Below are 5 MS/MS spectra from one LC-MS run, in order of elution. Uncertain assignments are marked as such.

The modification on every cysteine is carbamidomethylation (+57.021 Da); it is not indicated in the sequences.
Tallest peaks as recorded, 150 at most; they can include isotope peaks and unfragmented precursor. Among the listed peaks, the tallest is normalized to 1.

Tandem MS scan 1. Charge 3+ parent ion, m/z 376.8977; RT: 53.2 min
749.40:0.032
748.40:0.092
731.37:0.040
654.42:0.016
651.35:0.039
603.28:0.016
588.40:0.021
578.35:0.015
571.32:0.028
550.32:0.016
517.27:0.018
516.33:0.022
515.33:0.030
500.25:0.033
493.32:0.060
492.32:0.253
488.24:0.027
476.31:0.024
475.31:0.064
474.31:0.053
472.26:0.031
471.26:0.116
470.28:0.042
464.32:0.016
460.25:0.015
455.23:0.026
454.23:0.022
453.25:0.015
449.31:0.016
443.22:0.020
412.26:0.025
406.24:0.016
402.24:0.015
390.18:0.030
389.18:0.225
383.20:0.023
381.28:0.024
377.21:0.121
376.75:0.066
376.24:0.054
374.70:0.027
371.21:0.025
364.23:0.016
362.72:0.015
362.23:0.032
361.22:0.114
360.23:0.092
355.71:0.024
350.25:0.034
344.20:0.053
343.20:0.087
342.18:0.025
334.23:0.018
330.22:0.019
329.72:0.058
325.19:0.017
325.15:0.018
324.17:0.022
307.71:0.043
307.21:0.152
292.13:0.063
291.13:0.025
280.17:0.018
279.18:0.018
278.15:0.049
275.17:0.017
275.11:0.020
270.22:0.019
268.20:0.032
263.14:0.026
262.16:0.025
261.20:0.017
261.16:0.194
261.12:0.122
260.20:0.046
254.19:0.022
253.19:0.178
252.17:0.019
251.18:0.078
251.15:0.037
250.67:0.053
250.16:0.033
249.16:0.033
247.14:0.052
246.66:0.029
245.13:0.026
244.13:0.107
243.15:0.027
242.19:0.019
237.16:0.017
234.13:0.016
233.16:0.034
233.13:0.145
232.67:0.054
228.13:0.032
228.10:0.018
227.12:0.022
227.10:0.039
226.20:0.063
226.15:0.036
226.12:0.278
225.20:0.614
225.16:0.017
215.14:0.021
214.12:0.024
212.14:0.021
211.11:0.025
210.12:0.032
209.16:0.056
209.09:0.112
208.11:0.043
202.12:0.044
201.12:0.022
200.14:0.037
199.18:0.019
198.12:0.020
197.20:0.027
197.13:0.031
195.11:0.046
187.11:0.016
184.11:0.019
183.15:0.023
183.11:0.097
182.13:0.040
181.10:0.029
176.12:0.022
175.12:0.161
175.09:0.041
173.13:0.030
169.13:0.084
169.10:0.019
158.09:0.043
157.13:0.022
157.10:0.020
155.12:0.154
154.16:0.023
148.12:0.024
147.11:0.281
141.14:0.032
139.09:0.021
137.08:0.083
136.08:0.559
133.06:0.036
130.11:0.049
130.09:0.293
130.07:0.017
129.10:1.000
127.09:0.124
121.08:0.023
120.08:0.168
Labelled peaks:
129.10 y1-H2O
130.09 y1-NH3
130.11 y1-H2O iso1
136.08 imm(Y)
137.08 imm(Y) iso1
147.11 y1
148.12 y1 iso1
225.20 a2
226.20 a2 iso1
243.15 y2-H2O
244.13 y2-NH3
245.13 y2-NH3 iso1
253.19 b2
254.19 b2 iso1
261.16 y2
262.16 y2 iso1
342.18 int QVN
343.20 y3-NH3
360.23 y3
374.70 y6++
381.28 b3
389.18 int PYQ
390.18 int PYQ iso1
470.28 y4-H2O
471.26 y4-NH3
472.26 y4-NH3 iso1
517.27 int KPYQ
651.35 y5
731.37 y6-NH3
748.40 y6
749.40 y6 iso1
Possible peptides:
  (+26.02)-LLKPYQVNK | likely, 80%
  something else | long shot, 20%

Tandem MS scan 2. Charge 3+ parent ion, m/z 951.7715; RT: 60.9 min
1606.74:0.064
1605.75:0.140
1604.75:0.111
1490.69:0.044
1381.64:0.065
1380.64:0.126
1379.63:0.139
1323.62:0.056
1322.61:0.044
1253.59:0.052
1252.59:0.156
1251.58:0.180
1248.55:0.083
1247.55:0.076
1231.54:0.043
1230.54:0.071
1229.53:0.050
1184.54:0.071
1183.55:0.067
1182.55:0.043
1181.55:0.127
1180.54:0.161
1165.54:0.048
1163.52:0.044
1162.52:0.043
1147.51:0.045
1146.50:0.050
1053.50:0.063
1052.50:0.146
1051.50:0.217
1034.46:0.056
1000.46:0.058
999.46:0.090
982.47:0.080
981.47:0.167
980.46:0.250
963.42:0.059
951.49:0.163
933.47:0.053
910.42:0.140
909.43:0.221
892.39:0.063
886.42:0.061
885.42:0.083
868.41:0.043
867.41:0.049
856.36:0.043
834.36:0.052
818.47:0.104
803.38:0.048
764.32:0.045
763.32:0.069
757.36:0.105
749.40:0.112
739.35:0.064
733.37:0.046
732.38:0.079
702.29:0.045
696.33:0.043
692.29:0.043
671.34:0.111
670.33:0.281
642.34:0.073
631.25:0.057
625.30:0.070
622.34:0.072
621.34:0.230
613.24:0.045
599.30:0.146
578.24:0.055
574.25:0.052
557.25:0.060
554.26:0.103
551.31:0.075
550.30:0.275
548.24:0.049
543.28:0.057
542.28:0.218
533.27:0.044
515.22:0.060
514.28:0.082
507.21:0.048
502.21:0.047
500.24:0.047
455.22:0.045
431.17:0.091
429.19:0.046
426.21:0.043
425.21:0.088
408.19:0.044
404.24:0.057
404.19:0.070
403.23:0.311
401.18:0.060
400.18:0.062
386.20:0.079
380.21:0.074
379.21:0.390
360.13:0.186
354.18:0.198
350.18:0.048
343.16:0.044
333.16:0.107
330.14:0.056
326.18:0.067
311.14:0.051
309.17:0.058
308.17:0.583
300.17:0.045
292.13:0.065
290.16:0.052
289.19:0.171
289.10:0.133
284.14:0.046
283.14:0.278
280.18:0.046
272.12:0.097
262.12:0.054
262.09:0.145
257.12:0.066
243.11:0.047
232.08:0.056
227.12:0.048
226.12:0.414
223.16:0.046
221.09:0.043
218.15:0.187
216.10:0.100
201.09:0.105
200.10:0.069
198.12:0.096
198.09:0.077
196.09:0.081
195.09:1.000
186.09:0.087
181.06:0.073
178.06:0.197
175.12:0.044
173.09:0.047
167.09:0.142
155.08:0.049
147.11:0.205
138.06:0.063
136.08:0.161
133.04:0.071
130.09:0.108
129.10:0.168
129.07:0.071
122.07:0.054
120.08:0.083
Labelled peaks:
120.08 imm(F)
129.07 int GA
129.10 y1-H2O
130.09 y1-NH3
133.04 imm(C(cam))
136.08 imm(Y)
147.11 y1
167.09 a2
173.09 int AE-CO
186.09 int QG
195.09 b2
196.09 b2 iso1
198.09 int SQ-H2O
198.12 int PQ-CO
200.10 int QA
201.09 int AE
216.10 int SQ
218.15 y2
221.09 int YG
226.12 int PQ
227.12 int PQ iso1
232.08 int AC
243.11 int QN
257.12 int QGA
262.09 int NM(+15.99)
262.12 int FN
272.12 int AAE
280.18 a3
283.14 int PQG
284.14 int PQG iso1
289.10 int CQ
289.19 y3
290.16 b3-H2O
292.13 int AYG
308.17 b3
309.17 b3 iso1
330.14 int SQN
333.16 int AFN
343.16 int AAEA
354.18 int PQGA
360.13 int ACQ
379.21 b4
380.21 b4 iso1
386.20 y4-NH3
401.18 int ASQN
403.23 y4
425.21 int PQGAA
431.17 int AACQ
455.22 y8++
500.24 b10++
507.21 int CQAF
533.27 y5-NH3
542.28 b5
543.28 b5 iso1
550.30 y5
551.31 y5 iso1
554.26 int PQGAAE
599.30 b6
621.34 y6
622.34 y6 iso1
670.33 b7
671.34 b7 iso1
732.38 y7-NH3
739.35 b8-H2O
749.40 y7
757.36 b8
867.41 b9-H2O
868.41 b9-H2O iso1
885.42 b9
886.42 b9 iso1
892.39 y8-NH3
909.43 y8
910.42 y8 iso1
980.46 y9
981.47 y9 iso1
982.47 y9 iso2
999.46 b10
1000.46 b10 iso1
1034.46 y10-NH3
1051.50 y10
1052.50 y10 iso1
1053.50 y10 iso2
1146.50 b11
1147.51 b11 iso1
1163.52 y11-NH3
1180.54 y11
1181.55 y11 iso1
1182.55 y11 iso2
1183.55 b12-CH4SO
1184.54 b12-CH4SO iso1
1229.53 b12-H2O
1230.54 b12-H2O iso1
1231.54 b12-H2O iso2
1247.55 b12
1248.55 b12 iso1
1251.58 y12
1252.59 y12 iso1
1253.59 y12 iso2
1322.61 y13
1323.62 y13 iso1
1379.63 y14
1380.64 y14 iso1
1381.64 y14 iso2
1604.75 y16
1605.75 y16 iso1
1606.74 y16 iso2
Possible peptides:
  GHIAYGASQNM(+15.99)TPQGAAEAACQAFNAAK isolated at M+2 | near certain, 98%
Bond coverage: 25 of 27
From protein: TldD/PmbA family protein (TDE_2406, Q73JL2)

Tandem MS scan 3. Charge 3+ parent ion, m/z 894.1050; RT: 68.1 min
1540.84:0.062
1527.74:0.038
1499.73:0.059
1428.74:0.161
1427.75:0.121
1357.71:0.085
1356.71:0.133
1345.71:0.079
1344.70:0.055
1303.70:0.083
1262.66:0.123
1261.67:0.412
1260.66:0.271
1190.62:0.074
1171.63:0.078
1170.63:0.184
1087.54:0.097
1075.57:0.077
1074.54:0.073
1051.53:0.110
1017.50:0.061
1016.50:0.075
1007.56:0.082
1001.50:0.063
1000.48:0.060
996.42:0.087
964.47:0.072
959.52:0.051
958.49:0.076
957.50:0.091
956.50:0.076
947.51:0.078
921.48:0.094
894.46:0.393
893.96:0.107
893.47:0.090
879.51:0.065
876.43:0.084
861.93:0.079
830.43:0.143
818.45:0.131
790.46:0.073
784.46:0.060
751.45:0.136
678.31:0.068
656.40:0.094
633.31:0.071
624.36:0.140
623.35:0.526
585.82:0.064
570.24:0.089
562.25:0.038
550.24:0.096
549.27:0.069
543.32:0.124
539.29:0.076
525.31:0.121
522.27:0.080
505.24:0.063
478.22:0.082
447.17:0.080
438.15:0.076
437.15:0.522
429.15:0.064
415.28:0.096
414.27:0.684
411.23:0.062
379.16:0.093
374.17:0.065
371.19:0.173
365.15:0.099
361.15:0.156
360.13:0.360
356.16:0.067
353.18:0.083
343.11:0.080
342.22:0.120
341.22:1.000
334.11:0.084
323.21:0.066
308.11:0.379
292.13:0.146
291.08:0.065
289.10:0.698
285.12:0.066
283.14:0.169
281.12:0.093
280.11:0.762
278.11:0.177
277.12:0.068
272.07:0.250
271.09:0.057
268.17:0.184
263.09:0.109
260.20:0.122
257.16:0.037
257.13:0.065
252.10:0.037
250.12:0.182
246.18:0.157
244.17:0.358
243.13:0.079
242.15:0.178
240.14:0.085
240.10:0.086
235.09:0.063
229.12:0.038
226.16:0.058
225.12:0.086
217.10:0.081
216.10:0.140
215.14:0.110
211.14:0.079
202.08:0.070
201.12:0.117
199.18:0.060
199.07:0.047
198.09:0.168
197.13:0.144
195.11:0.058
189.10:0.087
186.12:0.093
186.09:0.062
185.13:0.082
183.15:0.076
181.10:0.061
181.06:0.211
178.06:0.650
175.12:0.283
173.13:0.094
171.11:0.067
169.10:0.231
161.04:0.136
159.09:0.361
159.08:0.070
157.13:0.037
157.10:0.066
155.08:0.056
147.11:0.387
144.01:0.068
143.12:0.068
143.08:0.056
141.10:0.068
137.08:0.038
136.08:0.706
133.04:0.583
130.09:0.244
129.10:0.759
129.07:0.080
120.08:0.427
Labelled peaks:
120.08 imm(F)
129.10 y1-H2O
130.09 y1-NH3
133.04 a1
136.08 imm(Y)
137.08 imm(Y) iso1
147.11 y1
246.18 y2
257.13 int AAN
268.17 int PAV
280.11 a2
281.12 a2 iso1
308.11 b2
353.18 int ELQ-H2O
371.19 int ELQ
414.27 y4
415.28 y4 iso1
437.15 b3
438.15 b3 iso1
525.31 y5-H2O
543.32 y5
550.24 b4
656.40 y6
784.46 y7
1345.71 y13
Possible peptides:
  CFELQEDN(+0.98)GKLAAAANYQIEPAVK | likely, 80%
  something else | long shot, 20%

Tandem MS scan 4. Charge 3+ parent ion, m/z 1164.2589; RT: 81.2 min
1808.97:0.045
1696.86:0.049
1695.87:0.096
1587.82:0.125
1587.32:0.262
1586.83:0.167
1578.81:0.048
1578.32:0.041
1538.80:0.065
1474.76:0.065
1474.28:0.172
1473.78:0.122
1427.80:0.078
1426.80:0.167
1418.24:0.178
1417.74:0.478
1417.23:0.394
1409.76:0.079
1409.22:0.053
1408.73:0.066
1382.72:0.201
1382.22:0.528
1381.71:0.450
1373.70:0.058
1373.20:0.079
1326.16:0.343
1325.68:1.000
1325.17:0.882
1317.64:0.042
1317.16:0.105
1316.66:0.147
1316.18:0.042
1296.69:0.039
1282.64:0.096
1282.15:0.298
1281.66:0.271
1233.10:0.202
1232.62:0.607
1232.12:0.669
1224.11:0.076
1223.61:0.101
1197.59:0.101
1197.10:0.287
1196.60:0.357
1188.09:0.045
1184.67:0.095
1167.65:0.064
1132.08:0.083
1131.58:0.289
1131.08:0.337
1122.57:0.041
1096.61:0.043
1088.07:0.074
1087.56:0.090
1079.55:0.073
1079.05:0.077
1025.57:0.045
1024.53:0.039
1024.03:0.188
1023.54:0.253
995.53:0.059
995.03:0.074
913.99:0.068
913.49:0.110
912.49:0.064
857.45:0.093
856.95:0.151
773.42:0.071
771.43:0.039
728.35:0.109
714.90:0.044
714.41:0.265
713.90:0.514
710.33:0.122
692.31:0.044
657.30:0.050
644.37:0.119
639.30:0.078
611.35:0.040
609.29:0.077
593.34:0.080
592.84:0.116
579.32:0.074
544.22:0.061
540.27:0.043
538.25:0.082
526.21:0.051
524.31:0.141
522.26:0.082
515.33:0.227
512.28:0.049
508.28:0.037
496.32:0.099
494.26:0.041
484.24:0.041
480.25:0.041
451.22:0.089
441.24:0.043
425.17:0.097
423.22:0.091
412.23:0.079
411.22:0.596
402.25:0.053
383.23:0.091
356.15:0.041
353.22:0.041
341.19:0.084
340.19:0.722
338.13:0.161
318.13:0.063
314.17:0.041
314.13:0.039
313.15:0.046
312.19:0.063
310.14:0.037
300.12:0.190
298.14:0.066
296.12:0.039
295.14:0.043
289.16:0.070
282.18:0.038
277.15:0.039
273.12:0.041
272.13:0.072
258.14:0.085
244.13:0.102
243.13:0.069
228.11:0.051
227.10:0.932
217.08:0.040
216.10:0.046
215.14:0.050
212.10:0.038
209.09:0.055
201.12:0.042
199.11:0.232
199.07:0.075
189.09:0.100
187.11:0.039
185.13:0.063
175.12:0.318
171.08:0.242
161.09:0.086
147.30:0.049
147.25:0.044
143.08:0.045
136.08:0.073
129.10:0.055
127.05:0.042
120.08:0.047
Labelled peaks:
136.08 imm(Y)
143.08 int AA
161.09 a2
171.08 b2-H2O
175.12 y1
185.13 int LA
187.11 int SV
189.09 b2
199.07 int SE-H2O
199.11 int EP-CO
201.12 int IS
209.09 int EP-H2O
215.14 int EL-CO
216.10 int SQ
217.08 int SE
227.10 int EP
228.11 int EP iso1
243.13 int EL
258.14 int SVA
272.13 y2-NH3
273.12 int SQG
277.15 int YI
289.16 y2
296.12 int SEP-H2O
300.12 b3-H2O
314.13 int SEP
314.17 int ELA
318.13 b3
338.13 int EPE-H2O
340.19 int PEL
341.19 int PEL iso1
356.15 int EPE
402.25 y3
411.22 int PELA
412.23 int PELA iso1
515.33 y4
524.31 int PELAI
526.21 b5-H2O
544.22 b5
592.84 y10++
593.34 y10++ iso1
639.30 b6-H2O
644.37 y5
710.33 b7-H2O
713.90 y12++
714.41 y12++ iso1
714.90 y12++ iso2
728.35 b7
771.43 y13++
773.42 y6
856.95 y15++
857.45 y15++ iso1
912.49 y7-NH3
913.49 y16++
913.99 y16++ iso1
995.03 y17++
995.53 y17++ iso1
1023.54 y18++
1024.03 y18++ iso1
1024.53 y18++ iso2
1025.57 y8-NH3
1079.05 y19-NH3++
1079.55 y19-NH3++ iso1
1087.56 y19++
1088.07 y19++ iso1
1096.61 y9-NH3
1122.57 y20-NH3++
1131.08 y20++
1131.58 y20++ iso1
1132.08 y20++ iso2
1167.65 y10-NH3
1184.67 y10
1188.09 y21-NH3++
1196.60 y21++
1197.10 y21++ iso1
1197.59 y21++ iso2
1223.61 y22-NH3++
1224.11 y22-NH3++ iso1
1232.12 y22++
1232.62 y22++ iso1
1281.66 y23++
1282.15 y23++ iso1
1296.69 y11-NH3
1325.17 y24++
1325.68 y24++ iso1
1373.20 y25-NH3++
1373.70 y25-NH3++ iso1
1381.71 y25++
1382.22 y25++ iso1
1382.72 y25++ iso2
1417.23 y26++
1417.74 y26++ iso1
1418.24 y26++ iso2
1426.80 y12
1427.80 y12 iso1
1473.78 y27++
1474.28 y27++ iso1
1578.32 y29-NH3++
1578.81 y29-NH3++ iso1
1586.83 y29++
1587.32 y29++ iso1
1587.82 y29++ iso2
1695.87 y15-NH3
1808.97 y16-NH3
Possible peptides:
  TSEPELAISVAMSQGYIGNDLEAALREELLNR isolated at M+1 | near certain, 99%
Bond coverage: 24 of 31
From protein: Carbamate kinase (arcC, Q73JT3)

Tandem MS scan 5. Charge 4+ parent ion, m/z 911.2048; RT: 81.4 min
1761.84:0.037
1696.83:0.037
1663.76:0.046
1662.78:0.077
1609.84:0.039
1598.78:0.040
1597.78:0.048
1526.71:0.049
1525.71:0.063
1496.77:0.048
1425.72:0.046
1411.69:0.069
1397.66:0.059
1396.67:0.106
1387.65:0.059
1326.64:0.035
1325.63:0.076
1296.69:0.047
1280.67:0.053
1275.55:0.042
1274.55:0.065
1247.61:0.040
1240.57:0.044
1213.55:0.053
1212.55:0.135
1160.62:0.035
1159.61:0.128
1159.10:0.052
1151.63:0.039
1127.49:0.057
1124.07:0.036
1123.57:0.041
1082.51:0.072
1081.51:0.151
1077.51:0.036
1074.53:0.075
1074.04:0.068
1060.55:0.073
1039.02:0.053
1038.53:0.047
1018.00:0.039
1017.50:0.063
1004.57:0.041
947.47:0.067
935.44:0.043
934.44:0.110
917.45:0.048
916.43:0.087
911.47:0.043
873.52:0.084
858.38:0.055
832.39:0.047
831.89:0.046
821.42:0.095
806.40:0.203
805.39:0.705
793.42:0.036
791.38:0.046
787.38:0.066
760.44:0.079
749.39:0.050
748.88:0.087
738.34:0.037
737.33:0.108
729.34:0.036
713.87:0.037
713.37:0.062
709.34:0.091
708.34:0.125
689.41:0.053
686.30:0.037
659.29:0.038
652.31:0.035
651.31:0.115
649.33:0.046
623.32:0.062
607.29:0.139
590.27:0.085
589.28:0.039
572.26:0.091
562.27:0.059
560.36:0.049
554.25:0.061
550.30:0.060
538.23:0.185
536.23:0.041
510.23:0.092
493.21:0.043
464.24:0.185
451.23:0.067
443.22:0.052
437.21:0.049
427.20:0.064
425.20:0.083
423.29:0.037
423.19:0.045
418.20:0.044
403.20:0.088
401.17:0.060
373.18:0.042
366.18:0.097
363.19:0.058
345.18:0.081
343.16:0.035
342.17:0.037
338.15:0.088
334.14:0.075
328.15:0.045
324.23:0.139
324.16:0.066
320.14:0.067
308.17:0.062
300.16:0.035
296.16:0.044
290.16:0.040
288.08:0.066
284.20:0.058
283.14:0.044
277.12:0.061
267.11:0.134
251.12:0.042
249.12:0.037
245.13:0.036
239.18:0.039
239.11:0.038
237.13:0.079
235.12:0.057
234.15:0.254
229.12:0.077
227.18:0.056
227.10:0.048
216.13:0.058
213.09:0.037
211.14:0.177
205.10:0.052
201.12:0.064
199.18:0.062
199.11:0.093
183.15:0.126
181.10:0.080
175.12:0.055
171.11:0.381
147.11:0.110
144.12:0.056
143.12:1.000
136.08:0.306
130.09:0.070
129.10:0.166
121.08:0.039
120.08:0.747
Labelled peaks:
120.08 imm(F)
121.08 imm(F) iso1
129.10 y1-H2O
130.09 y1-NH3
136.08 imm(Y)
143.12 a2
144.12 a2 iso1
147.11 y1
171.11 b2
181.10 int PT-H2O
183.15 int PL-CO
199.11 int PT
199.18 int LI-CO
201.12 int ID-CO
211.14 int PL
216.13 y2-H2O
227.10 int EP
227.18 int LI
229.12 int ID
234.15 y2
235.12 int HP
237.13 int VH
239.11 int HE-CO
245.13 int LM
249.12 int FE-CO
267.11 int HE
277.12 int FE
284.20 b3
288.08 int DDG
296.16 int PPT
308.17 int GIH
320.14 int HEA-H2O
324.16 int PTE(+14.02)-H2O
324.23 int PLI
328.15 int EPT
338.15 int HEA
342.17 int PTE(+14.02)
345.18 y3-H2O
363.19 y3
366.18 int VHE
401.17 int IDDG
403.20 y7++
427.20 int PPTM
437.21 int VHEA
451.23 int HEAL
464.24 y4
560.36 int PLIVH
572.26 int PTE(+14.02)TE
589.28 y5-H2O
590.27 y5-NH3
607.29 y5
659.29 int PTE(+14.02)TES
708.34 y6
709.34 y6 iso1
737.33 int PPTMYF
738.34 int PPTMYF iso1
787.38 y7-H2O
793.42 a8
805.39 y7
806.40 y7 iso1
821.42 b8
831.89 y14++
832.39 y14++ iso1
916.43 y8-H2O
934.44 y8
935.44 y8 iso1
1081.51 y9
1082.51 y9 iso1
1123.57 b20++
1124.07 b20++ iso1
1159.10 b21++
1212.55 y10
1213.55 y10 iso1
1247.61 b12
1325.63 y11
1326.64 y11 iso1
1396.67 y12
1397.66 y12 iso1
1525.71 y13
1526.71 y13 iso1
1662.78 y14
1761.84 y15
Possible peptides:
  GLIDDGIHPPTMYFPLIVHEALMFEPTE(+14.02)TESK | very likely, 90%
Mass error: +1.9 ppm
Bond coverage: 19 of 31
From protein: Probable glycine dehydrogenase (decarboxylating) subunit 2 (gcvPB, P62031)

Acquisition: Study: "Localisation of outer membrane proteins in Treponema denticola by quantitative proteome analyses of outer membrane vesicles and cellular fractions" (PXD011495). The material is from Treponema denticola ATCC 35405. Sample conditions: strain: ATCC 35405. Enzymatic digestion was performed using trypsin. Instrument and fragmentation method: Q Exactive, HCD.